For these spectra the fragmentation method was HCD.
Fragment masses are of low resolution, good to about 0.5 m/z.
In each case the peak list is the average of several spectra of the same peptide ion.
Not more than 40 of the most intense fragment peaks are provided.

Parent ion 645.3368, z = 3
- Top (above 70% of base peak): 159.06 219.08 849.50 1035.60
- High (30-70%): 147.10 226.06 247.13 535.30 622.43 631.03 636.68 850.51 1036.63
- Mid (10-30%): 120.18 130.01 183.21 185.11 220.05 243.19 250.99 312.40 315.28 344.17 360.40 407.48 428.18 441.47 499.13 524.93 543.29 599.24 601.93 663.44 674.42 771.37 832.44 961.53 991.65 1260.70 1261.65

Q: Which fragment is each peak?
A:
y1 +K: 147.10
y3 +FL: 407.48
y4 +Q: 535.30
y5 +Q: 663.44
y6 +W: 849.50
y7 +W: 1035.60
y9 +PQ: 1260.70
y9++: 631.03
b2 +FV: 247.13
b3 +I: 360.40
b6 +AEN: 674.42
b7 +P: 771.37
b9++ +QW: 543.29
b10++ +W: 636.68
y2-NH3: 243.19
y6-NH3: 832.44
b8-H2O++: 441.47
a2: 219.08
imm. F: 120.18
imm. W: 159.06
y6 13C: 850.51
y7 13C: 1036.63

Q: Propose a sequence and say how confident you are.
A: FVIAENPQWWQQFLK (confidence 0.99)

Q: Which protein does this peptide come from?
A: Guanosine-inosine kinase (gsk, P0AEW6), residues 231 to 245.